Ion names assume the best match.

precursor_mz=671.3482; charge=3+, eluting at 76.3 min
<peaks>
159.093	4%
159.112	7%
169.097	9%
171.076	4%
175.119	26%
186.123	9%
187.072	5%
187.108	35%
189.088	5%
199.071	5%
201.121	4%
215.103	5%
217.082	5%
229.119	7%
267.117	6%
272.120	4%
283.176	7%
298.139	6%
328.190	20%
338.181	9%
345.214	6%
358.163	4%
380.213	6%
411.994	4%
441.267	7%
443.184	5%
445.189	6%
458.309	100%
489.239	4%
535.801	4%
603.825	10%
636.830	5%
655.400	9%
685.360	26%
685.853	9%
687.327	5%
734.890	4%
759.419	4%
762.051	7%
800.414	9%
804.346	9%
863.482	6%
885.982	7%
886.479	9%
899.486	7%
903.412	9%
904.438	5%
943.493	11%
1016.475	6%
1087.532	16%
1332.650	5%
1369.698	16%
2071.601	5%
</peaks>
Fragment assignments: 175.119 y1 +R; 804.346 y6; 903.412 y7 +V; 1087.532 y9 +AL; 636.830 y10^2+ +K(cam); 1369.698 y11 +P; 685.360 y11^2+; 734.890 y12^2+ +V; 187.108 b2 +VS; 169.097 b2-H2O; 298.139 b3-H2O; 159.112 a2; 358.163 ELD internal; 445.189 SELD internal
Peptide call: VSELDVPK(cam)ALVEQDQER
Confidence: probable
Close rivals: none close
Chemical formula: C85H142N24O32
Calculated mass: 2011.0222 Da
Precursor error: +0.3 ppm
Share of listed intensity explained: 34%
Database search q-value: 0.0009
Order not fixed by the main ion series: V1-S2, E3-D5, A9-L10, E12-E16

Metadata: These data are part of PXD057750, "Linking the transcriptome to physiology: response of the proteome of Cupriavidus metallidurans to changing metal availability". Taxon: Cupriavidus metallidurans CH34. The sample: medium: Tris-buffered mineral salt medium with sodium gluconate. The sample was digested using trypsin. Fragmentation: HCD; instrument: Orbitrap Exploris 480.